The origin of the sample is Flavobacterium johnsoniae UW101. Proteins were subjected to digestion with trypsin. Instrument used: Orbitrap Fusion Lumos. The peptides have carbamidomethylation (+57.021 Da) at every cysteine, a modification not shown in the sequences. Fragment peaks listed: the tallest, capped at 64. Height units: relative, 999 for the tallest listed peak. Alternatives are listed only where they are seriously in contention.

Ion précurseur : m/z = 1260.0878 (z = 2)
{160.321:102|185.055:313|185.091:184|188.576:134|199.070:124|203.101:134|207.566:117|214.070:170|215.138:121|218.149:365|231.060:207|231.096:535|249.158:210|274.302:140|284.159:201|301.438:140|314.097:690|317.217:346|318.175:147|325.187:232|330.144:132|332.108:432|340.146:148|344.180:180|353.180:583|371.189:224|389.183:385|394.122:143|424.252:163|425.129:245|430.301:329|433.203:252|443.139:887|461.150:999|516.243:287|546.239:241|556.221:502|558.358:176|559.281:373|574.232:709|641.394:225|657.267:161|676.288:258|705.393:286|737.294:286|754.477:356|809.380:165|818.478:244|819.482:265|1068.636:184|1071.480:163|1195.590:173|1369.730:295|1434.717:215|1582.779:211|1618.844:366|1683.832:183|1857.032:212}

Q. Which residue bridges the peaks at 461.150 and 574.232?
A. With a residue mass of 113.084, leucine or isoleucine (L/I) matches the gap of 113.082.

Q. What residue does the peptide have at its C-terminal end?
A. K (lysine).

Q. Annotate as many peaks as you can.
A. 218.149 = y2 | 317.217 = y3 | 430.301 = y4 | 558.358 = y5 | 705.393 = y6 | 818.478 = y7 | 231.060 = b2 | 332.108 = b3 | 461.150 = b4 | 574.232 = b5 | 737.294 = b6 | 641.394 = y6-CH4SO | 754.477 = y7-CH4SO | 1068.636 = y10-CH4SO | 1369.730 = y13-CH4SO | 314.097 = b3-H2O | 443.139 = b4-H2O | 556.221 = b5-H2O | 546.239 = a5 | 344.180 = int(TEI) | 389.183 = int(LM(ox)Q)

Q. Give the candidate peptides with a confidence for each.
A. N(deam)DTEIYTTFEGDNTVLM(ox)QLVAK [98%]

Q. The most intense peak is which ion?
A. m/z 461.150 is due to b4, that is, the first 4 residues (NDTE), charge 1+.

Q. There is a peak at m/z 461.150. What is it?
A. m/z: 461.150 | Ion: b4 | Description: the first 4 residues (NDTE), charge 1+

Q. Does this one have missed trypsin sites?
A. Count: 0.

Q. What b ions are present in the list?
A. b2, b3, b4, b5 and b6.